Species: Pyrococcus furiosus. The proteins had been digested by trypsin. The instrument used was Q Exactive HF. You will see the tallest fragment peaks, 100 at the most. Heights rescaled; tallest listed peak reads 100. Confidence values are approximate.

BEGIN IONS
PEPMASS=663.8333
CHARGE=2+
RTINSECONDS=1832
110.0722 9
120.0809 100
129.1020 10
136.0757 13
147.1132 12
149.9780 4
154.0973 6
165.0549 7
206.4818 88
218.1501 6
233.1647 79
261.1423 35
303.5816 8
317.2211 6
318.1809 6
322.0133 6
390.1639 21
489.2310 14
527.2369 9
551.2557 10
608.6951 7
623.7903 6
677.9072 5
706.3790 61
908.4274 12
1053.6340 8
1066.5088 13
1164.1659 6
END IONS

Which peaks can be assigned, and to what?
y1 at 147.1132, y2 at 218.1501, y3 at 317.2211, y6 at 706.3790, y8 at 908.4274, y10 at 1066.5088, b3 at 318.1809, y1-H2O at 129.1020, a2 at 233.1647, internal PYE at 390.1639, Imm-F at 120.0809, Imm-Y at 136.0757

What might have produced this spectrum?
1. IFGTSDPYEVAK: 99%

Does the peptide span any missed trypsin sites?
Missed cleavages: none.